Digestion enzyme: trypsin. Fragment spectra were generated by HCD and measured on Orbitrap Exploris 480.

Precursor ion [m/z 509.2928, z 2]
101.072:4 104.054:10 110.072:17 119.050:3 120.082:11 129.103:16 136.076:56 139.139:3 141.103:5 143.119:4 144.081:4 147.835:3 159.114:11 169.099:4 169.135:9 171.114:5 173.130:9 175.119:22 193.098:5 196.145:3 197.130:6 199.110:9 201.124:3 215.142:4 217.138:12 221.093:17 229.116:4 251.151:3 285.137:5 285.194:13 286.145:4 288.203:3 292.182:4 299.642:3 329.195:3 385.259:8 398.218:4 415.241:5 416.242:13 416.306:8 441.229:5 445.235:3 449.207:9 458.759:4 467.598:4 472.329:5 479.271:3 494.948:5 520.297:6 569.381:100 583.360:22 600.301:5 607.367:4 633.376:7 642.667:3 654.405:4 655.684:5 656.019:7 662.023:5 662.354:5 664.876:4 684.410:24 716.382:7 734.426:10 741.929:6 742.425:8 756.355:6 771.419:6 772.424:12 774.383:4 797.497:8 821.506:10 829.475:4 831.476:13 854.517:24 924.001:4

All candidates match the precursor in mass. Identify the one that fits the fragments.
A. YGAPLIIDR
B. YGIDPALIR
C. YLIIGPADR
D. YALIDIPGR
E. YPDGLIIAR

Selected: B, YGIDPALIR.

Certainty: 99%
Fragment ions: 175.12: y1, 288.20: y2, 472.33: y4, 569.38: y5, 285.19: y5²⁺, 684.41: y6, 797.50: y7, 854.52: y8, 221.09: b2, 449.21: b4, 193.10: a2, 141.10: int. PA-CO, 143.12: int. GI-CO, 169.10: int. PA, 171.11: int. GI, 286.15: int. GID, 136.08: immonium Y